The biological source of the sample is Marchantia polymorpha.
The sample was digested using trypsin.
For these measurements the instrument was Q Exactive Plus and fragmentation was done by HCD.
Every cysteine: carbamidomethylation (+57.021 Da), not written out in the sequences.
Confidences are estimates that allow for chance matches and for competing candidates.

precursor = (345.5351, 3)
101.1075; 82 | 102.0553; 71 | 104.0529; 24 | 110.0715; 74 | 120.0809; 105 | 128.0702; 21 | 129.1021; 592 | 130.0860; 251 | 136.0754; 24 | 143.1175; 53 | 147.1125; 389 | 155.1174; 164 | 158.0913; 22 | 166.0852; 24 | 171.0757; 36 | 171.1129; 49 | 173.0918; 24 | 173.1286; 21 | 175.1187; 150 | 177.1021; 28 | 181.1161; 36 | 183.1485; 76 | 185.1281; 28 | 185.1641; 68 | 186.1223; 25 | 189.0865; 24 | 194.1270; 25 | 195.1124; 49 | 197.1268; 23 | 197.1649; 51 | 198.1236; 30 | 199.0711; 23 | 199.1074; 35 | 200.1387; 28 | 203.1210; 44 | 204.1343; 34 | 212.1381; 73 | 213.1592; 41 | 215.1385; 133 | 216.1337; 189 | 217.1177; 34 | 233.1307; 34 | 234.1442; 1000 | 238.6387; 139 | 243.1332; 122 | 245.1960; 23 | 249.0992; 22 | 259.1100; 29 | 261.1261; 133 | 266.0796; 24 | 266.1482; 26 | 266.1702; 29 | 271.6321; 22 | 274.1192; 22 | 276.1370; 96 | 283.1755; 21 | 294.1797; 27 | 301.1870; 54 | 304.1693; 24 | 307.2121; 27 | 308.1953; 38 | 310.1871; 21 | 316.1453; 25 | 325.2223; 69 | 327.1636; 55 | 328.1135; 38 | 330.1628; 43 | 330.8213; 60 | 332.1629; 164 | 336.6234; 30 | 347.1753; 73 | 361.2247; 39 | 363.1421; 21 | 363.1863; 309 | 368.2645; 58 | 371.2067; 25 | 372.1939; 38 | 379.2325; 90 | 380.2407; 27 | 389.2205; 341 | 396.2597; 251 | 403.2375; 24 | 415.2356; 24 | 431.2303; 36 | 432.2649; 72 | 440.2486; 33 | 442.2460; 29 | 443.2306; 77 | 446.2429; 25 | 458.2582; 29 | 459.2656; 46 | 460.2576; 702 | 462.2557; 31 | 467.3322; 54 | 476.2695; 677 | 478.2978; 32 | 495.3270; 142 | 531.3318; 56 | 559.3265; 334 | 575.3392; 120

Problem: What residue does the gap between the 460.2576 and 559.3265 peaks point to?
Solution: Taking the difference yields 99.0689, in agreement with valine (V), residue mass 99.0684.

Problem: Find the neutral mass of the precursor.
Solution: 1033.583 Da = 3 × (m/z − 1.00728).

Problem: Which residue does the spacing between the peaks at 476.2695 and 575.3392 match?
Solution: Here the gap is 99.0697, a match for valine (V) with its residue mass of 99.0684.

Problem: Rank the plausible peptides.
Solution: KM[Oxidation]LAVLESK [99%]

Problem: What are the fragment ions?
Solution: 147.1125 [y1+]; 234.1442 [y2+]; 363.1863 [y3+]; 476.2695 [y4+]; 238.6387 [y4++]; 575.3392 [y5+]; 276.1370 [b2+]; 389.2205 [b3+]; 195.1124 [b3++]; 460.2576 [b4+]; 559.3265 [b5+]; 129.1021 [y1-H2O+]; 130.0860 [y1-NH3+]; 216.1337 [y2-H2O+]; 217.1177 [y2-NH3+]; 173.0918 [y3-H2O++]; 458.2582 [y4-H2O+]; 212.1381 [b2-CH4SO+]; 259.1100 [b2-NH3+]; 325.2223 [b3-CH4SO+]; 371.2067 [b3-H2O+]; 372.1939 [b3-NH3+]; 396.2597 [b4-CH4SO+]; 442.2460 [b4-H2O+]; 443.2306 [b4-NH3+]; 495.3270 [b5-CH4SO+]; 101.1075 [a1+]; 361.2247 [a3+]; 432.2649 [a4+]; 531.3318 [a5+]; 143.1175 [int(AV-CO)]; 171.1129 [int(AV)]; 185.1281 [int(LA)]; 185.1641 [int(VL-CO)]; 213.1592 [int(VL)]; 215.1385 [int(LE-CO)]; 233.1307 [int(M[Oxidation]L-CO)]; 243.1332 [int(LE)]; 261.1261 [int(M[Oxidation]L)]; 330.1628 [int(LES)]; 332.1629 [int(M[Oxidation]LA)]; 431.2303 [int(M[Oxidation]LAV)]; 102.0553 [Imm-E]; 104.0529 [Imm-M]

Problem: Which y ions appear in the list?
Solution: y1, y2, y3, y4 and y5.

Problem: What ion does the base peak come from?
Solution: m/z 234.1442 is assigned as y2+, that is, the last 2 residues (SK), charge 1+.

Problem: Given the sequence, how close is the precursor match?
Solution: Expected m/z 345.5353; deviation -0.7 ppm.

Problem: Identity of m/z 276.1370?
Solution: m/z: 276.1370 | Ion: b2+ | Description: the first 2 residues (KM), charge 1+